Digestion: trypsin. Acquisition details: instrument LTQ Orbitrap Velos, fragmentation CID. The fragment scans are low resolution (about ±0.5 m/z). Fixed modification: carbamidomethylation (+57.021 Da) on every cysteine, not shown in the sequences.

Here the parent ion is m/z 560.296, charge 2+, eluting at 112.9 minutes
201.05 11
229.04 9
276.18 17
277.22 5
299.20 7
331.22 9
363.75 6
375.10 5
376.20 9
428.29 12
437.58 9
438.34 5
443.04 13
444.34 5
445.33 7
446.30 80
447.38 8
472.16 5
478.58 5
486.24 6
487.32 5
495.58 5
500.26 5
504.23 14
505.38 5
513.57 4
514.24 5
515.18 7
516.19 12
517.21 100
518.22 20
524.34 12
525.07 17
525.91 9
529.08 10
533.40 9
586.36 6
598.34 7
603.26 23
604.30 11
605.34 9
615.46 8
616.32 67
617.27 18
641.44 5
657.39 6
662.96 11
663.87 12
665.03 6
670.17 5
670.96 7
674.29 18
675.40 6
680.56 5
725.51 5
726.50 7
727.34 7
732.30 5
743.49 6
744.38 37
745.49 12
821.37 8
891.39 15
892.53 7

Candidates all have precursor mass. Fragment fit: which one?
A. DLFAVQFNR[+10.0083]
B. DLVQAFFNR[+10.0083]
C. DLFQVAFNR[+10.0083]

Candidate C.

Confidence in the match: almost certain
Ions assigned: 299.20 = y2 +NR[+10.0083], 446.30 = y3 +F, 517.21 = y4 +A, 616.32 = y5 +V, 744.38 = y6 +Q, 891.39 = y7 +F, 229.04 = b2 +DL, 376.20 = b3 +F, 504.23 = b4 +Q, 603.26 = b5 +V, 674.29 = b6 +A, 821.37 = b7 +F, 428.29 = y3-H2O, 500.26 = y4-NH3, 598.34 = y5-H2O, 486.24 = b4-H2O, 201.05 = a2, 447.38 = y3 13C, 505.38 = b4 13C, 518.22 = y4 13C, 604.30 = b5 13C, 617.27 = y5 13C, 675.40 = b6 13C, 745.49 = y6 13C, 892.53 = y7 13C